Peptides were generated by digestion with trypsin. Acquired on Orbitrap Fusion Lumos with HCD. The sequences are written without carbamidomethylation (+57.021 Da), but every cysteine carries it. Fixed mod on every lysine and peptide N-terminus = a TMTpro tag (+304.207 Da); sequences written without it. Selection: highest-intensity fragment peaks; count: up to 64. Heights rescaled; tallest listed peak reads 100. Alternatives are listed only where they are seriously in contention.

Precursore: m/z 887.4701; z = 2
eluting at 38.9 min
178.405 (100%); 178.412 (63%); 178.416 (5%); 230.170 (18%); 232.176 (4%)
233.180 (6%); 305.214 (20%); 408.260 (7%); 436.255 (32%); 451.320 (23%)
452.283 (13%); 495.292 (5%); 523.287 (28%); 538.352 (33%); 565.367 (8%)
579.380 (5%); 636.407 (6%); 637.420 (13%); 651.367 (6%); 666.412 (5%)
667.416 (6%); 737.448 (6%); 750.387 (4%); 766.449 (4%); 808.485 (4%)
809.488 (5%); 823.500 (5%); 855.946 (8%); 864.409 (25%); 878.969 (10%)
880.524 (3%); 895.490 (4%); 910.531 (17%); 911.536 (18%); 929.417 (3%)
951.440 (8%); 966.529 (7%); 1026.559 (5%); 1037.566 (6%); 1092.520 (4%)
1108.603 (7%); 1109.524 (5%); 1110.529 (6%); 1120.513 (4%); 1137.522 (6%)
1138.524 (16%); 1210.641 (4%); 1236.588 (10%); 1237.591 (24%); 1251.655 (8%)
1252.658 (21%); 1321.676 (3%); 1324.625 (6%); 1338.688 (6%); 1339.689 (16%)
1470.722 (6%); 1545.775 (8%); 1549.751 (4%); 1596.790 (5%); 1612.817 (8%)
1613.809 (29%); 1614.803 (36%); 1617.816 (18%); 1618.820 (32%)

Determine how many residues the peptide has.
It contains 10 residues.

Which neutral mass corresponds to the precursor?
With 1.00728 as the proton mass, (m/z − 1.00728) × 2 = 1772.926 Da.

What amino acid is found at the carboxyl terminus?
Lysine [K].

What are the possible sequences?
{"MSPEDSWVSK": "99%"}

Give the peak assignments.
whole tag 305.21
a1 408.26
b1 436.26
y1 451.32
a2 495.29
b2 523.29
y2 538.35
y3 637.42
y4 823.50
b5 864.41
y5 910.53
y5 iso1 911.54
b6 951.44
a7 1109.52
a7 iso1 1110.53
b7 1137.52
b8 1236.59
y8 1251.66
y9 1338.69